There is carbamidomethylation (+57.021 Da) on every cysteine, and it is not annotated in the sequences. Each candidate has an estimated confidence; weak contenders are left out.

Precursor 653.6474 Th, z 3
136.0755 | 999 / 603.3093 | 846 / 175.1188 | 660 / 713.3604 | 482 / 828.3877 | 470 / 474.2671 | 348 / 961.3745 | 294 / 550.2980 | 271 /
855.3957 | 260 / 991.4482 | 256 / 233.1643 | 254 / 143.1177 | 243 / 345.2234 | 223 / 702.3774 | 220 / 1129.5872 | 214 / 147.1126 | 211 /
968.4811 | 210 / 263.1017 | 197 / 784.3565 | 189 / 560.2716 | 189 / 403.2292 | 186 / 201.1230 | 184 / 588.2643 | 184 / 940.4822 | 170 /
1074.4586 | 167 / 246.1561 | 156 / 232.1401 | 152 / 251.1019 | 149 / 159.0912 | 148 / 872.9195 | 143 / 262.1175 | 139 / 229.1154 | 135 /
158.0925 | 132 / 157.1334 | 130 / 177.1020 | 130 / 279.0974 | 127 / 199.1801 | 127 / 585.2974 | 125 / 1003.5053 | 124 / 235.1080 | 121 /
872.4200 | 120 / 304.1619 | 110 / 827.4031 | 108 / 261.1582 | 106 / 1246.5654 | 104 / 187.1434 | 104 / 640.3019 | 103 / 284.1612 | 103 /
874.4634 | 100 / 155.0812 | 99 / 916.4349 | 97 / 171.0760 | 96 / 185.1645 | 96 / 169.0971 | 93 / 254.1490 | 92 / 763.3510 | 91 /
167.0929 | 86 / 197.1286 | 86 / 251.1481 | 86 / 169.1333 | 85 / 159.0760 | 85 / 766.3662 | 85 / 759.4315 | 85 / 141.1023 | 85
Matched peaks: 175.1188 [y1], 304.1619 [y2], 403.2292 [y3], 550.2980 [y4], 713.3604 [y5], 828.3877 [y6], 991.4482 [y7], 872.4200 [y14++], 784.3565 [b8], 855.3957 [b9], 968.4811 [b10], 1246.5654 [b12], 158.0925 [y1-NH3], 827.4031 [a9], 940.4822 [a10], 640.3019 [int(PDRAEA)], 136.0755 [immonium Y], 872.9195 [y14++ isotope]
Proposed sequence: GASPDRAEALYDYFVER
Chance of being right: 99%
Calculated monoisotopic mass: 1957.9170 Da | Share of listed intensity explained: 41% | Bonds covered: 10 of 16 | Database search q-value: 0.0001 | Protein: D-aminoacyl-tRNA deacylase (dtd, P0A6M6) | Position in protein: 96-112 | Neutral mass: 1957.920 Da | Residues the ladder does not order: G1-S3, P4-E8

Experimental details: This sample is of Escherichia coli origin. Proteins were proteolysed with trypsin. The spectra come from Q Exactive, and fragmentation was by HCD.